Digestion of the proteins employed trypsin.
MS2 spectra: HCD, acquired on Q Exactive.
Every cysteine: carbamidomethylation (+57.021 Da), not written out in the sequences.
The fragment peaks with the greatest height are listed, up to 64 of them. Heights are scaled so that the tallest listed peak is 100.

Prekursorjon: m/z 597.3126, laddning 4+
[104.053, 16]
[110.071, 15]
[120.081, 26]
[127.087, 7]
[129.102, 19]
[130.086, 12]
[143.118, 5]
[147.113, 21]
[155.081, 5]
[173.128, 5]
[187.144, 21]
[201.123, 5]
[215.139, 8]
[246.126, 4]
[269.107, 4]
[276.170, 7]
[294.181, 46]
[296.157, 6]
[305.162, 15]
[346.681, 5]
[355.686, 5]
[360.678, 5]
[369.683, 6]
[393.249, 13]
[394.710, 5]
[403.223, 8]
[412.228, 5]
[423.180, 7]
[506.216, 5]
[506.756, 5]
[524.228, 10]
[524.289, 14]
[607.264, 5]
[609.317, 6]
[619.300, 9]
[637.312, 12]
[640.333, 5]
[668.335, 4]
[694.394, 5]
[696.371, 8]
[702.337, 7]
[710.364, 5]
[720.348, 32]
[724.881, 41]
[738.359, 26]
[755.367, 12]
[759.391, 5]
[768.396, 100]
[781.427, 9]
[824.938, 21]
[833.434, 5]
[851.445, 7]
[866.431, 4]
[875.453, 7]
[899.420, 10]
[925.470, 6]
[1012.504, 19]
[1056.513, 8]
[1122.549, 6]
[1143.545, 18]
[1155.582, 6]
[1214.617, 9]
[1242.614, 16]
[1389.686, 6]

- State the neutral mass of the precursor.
  2385.221 Da, which is the difference m/z − 1.00728 multiplied by 4.

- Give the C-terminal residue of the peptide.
  Lysine, K.

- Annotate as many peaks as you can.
  768.40 (y14(2+)), 294.18 (y2), 724.88 (y13(2+)), 720.35 (b7-H2O), 738.36 (b7), 120.08 (imm. F), 824.94 (y15(2+)), 187.14 (TL-CO internal), 147.11 (y1), 129.10 (y1-H2O), 104.05 (imm. M), 110.07 (imm. H), 524.29 (y4), 393.25 (y3), 637.31 (b6), 130.09 (y1-NH3), 524.23 (b5), 619.30 (b6-H2O), 781.43 (y7), 696.37 (y12(2+)), 215.14 (TL internal), 127.09 (a2), 423.18 (b4), 276.17 (y2-H2O), 851.45 (b8), 1122.55 (y10), 609.32 (a6), 369.68 (b7(2+)), 694.39 (y6), 759.39 (y14-H2O(2+)), 833.43 (b8-H2O), 710.36 (a7), 360.68 (b7-H2O(2+)), 506.22 (b5-H2O), 155.08 (b2), 201.12 (LS internal), 173.13 (LS-CO internal), 866.43 (b17-H2O(2+)), 269.11 (MH internal)

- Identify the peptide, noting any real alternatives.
  GPMHTLTLSGLRPEDSGLMVFK (99%)

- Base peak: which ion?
  That's y14(2+) at m/z 768.396, in other words the last 14 residues (SGLRPEDSGLMVFK), charge 2+.